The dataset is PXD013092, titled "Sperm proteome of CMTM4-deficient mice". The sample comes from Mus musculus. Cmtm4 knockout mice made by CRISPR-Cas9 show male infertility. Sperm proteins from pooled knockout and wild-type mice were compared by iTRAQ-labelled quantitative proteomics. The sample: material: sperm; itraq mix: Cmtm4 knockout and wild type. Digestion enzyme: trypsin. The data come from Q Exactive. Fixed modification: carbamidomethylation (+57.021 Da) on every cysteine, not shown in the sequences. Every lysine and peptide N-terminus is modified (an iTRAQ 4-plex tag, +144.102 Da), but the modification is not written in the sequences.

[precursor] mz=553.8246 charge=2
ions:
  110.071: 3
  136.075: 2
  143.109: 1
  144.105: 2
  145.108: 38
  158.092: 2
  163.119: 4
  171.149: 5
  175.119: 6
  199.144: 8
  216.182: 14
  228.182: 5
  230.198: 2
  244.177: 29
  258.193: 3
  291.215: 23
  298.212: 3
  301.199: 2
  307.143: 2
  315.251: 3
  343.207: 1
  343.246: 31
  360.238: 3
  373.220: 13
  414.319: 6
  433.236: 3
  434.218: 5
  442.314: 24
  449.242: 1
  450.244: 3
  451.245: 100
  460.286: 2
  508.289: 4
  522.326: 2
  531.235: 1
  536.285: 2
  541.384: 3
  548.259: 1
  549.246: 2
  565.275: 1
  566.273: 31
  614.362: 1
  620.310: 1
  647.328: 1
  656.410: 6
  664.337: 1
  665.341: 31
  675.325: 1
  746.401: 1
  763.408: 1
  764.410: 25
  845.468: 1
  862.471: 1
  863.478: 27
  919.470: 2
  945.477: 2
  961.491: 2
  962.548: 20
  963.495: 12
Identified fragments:
291.22 y1 +K
451.25 y2 +C
566.27 y3 +D
665.34 y4 +V
764.41 y5 +V
863.48 y6 +V
244.18 b1 +V
343.25 b2 +V
442.31 b3 +V
541.38 b4 +V
656.41 b5 +D
433.24 y2-18
434.22 y2-17
548.26 y3-18
549.25 y3-17
647.33 y4-18
746.40 y5-18
845.47 y6-18
216.18 a1
315.25 a2
414.32 a3
171.15 VV-28 internal
199.14 VV internal
298.21 VVV internal
145.11 whole tag
Possible identities: {"VVVVDCK": "99%"}
PTMs: only the fixed ones
Formula: C43[13C]6H87N11[15N]2O13S
Theoretical neutral mass: 1105.6409 Da
Mass error: -5.6 ppm
Matched intensity: 79%
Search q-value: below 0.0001
Precursor neutral mass: 1105.635 Da